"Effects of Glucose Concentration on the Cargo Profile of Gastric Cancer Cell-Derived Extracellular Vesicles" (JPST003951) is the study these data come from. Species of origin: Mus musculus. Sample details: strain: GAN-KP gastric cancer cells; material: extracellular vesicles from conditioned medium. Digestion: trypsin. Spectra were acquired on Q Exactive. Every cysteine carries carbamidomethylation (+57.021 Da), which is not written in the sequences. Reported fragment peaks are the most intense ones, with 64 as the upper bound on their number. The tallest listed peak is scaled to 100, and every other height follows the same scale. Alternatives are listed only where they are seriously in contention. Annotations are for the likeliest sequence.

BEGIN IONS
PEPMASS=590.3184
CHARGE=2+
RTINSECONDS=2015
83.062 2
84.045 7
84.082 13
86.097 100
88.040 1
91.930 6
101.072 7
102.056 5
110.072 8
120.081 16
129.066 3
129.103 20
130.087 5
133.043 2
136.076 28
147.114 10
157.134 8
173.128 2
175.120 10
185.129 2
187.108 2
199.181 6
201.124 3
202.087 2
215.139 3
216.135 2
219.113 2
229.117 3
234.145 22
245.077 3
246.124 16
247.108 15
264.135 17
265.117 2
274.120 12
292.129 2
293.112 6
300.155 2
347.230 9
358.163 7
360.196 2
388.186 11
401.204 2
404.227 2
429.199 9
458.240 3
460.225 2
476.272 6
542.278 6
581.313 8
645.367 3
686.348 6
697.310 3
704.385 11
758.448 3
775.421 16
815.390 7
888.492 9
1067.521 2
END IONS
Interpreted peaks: immonium E-H2O 84.045 | immonium K-NH3 84.082 | immonium L/I 86.097 | immonium D 88.040 | a1 101.072 | immonium E 102.056 | y1-H2O 129.103 | y1-NH3 130.087 | immonium Y 136.076 | y1 147.114 | LA-CO internal 157.134 | IS-CO internal 173.128 | LA internal 185.129 | IS internal 201.124 | y2-H2O 216.135 | ID internal 229.117 | y2 234.145 | DE internal 245.077 | a2 264.135 | b2-H2O 274.120 | b2 292.129 | AID internal 300.155 | y3 347.230 | IDE internal 358.163 | b3-NH3 388.186 | AIDE internal 429.199 | b4-H2O 458.240 | y4 476.272 | parent-H2O^2+ 581.313 | b6-H2O 686.348 | y6 704.385 | y7 775.421 | b7-H2O 815.390
Potential peptides:
  QYLAIDEISK, firm, 99%
Molecular formula: C53H86N12O18
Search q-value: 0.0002
Source protein: Inositol 1,4,5-trisphosphate-gated calcium channel ITPR3 (Itpr3, P70227)
Protein positions: 744-753
Order taken from the database: Q1-Y2, I5-D6